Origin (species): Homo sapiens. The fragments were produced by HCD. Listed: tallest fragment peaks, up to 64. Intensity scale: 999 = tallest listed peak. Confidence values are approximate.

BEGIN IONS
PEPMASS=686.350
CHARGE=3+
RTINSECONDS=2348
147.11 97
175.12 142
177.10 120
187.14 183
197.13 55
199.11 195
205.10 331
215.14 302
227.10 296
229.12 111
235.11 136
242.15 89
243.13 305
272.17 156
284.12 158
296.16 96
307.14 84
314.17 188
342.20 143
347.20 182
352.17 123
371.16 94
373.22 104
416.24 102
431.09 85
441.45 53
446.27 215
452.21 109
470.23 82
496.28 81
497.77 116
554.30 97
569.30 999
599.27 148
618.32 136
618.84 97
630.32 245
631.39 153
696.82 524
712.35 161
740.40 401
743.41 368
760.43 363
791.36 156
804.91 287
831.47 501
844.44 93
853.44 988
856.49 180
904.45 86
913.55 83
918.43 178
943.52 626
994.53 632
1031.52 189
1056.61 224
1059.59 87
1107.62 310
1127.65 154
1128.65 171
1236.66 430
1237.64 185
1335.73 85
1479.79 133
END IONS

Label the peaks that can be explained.
y6	631.39
y7 +E	760.43
y8 +A	831.47
y8 2+	416.24
y9 +Y	994.53
y9 2+	497.77
y10 +L	1107.62
y11 +E	1236.66
y11 2+	618.84
y12 +V	1335.73
y14 +GS	1479.79
y14 2+	740.40
y15 2+ +E	804.91
y16 2+ +P	853.44
y16 3+	569.30
y17 3+ +F	618.32
b2 +FG	205.10
b3 +F	352.17
y7-NH3	743.41
y16-H2O 2+	844.44
b17-H2O 2+	904.45
a2	177.10
internal-PE-CO	199.11
internal-EL-CO	215.14
internal-PE	227.10
internal-VE	229.12
internal-YA	235.11
internal-EL	243.13
internal-PEG	284.12
internal-VEL	342.20
internal-PEGS	371.16
internal-PEGSV	470.23
internal-PEGSVE	599.27

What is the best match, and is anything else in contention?
  FGFPEGSVELYAEKVATRG (prob. 99%)